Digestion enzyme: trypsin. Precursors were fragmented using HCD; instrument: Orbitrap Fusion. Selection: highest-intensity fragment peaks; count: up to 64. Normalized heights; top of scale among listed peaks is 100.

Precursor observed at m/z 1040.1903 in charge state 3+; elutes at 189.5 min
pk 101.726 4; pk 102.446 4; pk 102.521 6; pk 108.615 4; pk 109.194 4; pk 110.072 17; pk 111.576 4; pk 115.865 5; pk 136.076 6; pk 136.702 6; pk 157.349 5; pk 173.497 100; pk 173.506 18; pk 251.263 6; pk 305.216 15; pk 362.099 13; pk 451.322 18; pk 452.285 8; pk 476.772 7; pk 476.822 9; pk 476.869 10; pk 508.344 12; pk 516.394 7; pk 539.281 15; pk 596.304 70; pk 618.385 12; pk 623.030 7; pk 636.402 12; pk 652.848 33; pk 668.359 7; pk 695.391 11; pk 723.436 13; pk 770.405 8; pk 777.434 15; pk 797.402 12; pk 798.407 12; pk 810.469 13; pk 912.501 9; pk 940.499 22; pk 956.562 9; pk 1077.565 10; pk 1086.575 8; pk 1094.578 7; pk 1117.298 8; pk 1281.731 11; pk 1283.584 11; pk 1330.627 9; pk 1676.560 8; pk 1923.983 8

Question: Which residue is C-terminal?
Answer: The residue is lysine (K).

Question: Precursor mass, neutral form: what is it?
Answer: From (m/z − 1.00728) × 3 we get 3117.549 Da.

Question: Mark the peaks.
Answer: 110.07 H immonium | 136.08 Y immonium | 305.22 tag ion | 451.32 y1 | 508.34 y2 | 539.28 b6(2+) | 596.30 b7(2+) | 636.40 y4 | 652.85 b8(2+) | 723.44 y5 | 777.43 b4 | 810.47 y6 | 912.50 a5 | 940.50 b5 | 1077.57 b6 | 1086.58 y8

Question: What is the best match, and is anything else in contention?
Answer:
1. [+304.2071]-EIETYHNLLEGGQEDFESSGAGK[+304.2071]: very strong

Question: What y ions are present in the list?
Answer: y1, y2, y4, y5, y6 and y8.

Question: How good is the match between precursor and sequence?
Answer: The calculated value is m/z 1040.1869, and the resulting error is +3.3 ppm.

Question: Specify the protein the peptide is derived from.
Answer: Keratin, type I cytoskeletal 9 (KRT9, P35527, Homo sapiens), residues 450 to 472.